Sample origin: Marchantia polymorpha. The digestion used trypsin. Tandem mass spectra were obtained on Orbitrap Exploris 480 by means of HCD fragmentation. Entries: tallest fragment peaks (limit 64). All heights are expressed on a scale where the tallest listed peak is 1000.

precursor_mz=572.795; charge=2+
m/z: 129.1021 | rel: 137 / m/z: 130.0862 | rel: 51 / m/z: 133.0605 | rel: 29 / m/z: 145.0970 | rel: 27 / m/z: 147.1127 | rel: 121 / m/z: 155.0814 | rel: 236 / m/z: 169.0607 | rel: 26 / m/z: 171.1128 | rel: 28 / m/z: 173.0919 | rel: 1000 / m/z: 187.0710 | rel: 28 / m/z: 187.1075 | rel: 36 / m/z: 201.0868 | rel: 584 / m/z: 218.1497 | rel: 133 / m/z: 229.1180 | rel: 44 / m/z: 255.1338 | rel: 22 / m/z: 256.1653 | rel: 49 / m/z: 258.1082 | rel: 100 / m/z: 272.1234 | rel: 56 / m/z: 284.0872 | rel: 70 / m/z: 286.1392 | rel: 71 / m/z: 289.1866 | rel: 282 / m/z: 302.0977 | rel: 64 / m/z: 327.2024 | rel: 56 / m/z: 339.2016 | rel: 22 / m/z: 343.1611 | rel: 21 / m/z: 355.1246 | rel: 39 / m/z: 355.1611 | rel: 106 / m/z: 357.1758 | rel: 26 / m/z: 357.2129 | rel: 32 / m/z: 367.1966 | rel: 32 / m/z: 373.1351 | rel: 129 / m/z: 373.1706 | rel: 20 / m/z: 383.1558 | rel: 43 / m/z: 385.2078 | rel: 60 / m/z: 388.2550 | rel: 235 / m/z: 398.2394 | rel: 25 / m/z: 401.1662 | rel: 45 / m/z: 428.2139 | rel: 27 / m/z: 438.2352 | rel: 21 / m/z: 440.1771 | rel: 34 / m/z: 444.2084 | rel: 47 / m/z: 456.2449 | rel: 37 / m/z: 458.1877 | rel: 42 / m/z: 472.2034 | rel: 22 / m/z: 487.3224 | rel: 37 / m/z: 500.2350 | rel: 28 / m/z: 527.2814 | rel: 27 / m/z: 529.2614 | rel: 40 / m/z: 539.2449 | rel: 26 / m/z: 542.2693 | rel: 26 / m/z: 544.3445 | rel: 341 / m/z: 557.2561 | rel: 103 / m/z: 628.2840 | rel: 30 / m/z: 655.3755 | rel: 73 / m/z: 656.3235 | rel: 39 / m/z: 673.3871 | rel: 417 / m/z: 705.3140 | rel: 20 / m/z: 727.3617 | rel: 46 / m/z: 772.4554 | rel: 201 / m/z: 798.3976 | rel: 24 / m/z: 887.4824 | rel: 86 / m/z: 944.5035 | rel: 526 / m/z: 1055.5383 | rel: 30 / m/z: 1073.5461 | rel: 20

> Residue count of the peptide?
A total of 12 residues.

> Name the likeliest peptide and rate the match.
AEGDVEGVVAAK
Probability: 0.99
Next best: none in contention

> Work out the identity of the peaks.
129.1021 = y1-H2O | 130.0862 = y1-NH3 | 147.1127 = y1 | 169.0607 = internal-EG-H2O | 171.1128 = internal-VA | 173.0919 = a2 | 187.0710 = internal-EG | 201.0868 = b2 | 218.1497 = y2 | 229.1180 = internal-VE | 256.1653 = internal-GVV | 258.1082 = b3 | 272.1234 = internal-GDV | 284.0872 = internal-EGD-H2O | 286.1392 = internal-VEG | 289.1866 = y3 | 302.0977 = internal-EGD | 327.2024 = internal-GVVA | 355.1246 = b4-H2O | 373.1351 = b4 | 385.2078 = internal-VEGV | 388.2550 = y4 | 401.1662 = internal-EGDV | 444.2084 = a5 | 472.2034 = b5 | 487.3224 = y5 | 544.3445 = y6 | 655.3755 = y7-H2O | 673.3871 = y7 | 772.4554 = y8 | 887.4824 = y9 | 944.5035 = y10 | 1055.5383 = y11-H2O | 1073.5461 = y11

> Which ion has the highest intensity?
That's a2 at m/z 173.0919, in other words the first 2 residues (AE), charge 1+, minus CO.

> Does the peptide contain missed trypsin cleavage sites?
Zero missed sites.